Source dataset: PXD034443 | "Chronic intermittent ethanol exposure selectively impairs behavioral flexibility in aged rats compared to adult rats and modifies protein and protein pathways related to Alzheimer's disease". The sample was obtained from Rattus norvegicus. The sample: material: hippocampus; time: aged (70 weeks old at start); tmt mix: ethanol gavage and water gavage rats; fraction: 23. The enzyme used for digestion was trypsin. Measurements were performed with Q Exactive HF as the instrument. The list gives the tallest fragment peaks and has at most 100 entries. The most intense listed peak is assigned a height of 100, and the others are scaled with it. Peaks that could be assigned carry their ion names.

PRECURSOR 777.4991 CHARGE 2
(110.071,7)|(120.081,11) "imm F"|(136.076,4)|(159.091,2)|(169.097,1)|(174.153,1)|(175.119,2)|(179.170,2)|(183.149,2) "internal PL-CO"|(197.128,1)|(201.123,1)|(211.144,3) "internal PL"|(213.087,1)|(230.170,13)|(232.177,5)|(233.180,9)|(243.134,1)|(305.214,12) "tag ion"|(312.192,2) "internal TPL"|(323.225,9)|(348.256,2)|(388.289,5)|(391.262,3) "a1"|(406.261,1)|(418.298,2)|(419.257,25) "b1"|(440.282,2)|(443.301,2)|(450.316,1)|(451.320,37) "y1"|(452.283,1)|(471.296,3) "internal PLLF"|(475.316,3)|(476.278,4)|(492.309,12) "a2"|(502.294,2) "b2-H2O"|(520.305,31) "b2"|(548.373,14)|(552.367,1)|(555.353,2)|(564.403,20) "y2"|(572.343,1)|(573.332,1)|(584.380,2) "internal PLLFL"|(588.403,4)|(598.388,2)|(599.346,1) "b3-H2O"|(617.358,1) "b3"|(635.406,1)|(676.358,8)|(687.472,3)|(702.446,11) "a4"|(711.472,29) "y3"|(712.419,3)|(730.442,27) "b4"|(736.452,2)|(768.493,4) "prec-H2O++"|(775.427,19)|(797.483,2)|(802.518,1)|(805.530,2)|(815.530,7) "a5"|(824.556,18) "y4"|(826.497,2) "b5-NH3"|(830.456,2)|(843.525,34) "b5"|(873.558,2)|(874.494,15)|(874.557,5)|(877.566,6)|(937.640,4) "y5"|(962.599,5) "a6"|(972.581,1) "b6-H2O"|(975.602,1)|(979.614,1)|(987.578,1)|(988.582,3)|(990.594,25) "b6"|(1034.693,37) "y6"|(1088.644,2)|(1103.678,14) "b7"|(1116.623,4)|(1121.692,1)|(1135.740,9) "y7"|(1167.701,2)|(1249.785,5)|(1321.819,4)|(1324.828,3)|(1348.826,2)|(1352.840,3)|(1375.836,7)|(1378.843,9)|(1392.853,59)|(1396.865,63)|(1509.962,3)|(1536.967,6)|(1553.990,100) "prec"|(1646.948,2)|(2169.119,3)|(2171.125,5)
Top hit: [+304.2071]-NTPLLFLK[+304.2071], confident, 99%
Modifications: a TMTpro tag on the N-terminus and a TMTpro tag on K8; Elemental formula: C62[13C]14H126N12[15N]4O17; Calculated monoisotopic mass: 1552.9838 Da; Share of listed intensity explained: 57%; Bond coverage: 7 of 7; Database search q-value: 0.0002; Source protein: E3 UFM1-protein ligase 1 (Ufl1, B2GV24); Protein's organism: Rattus norvegicus; Precursor neutral mass: 1552.984 Da; Stretches of unproven order: none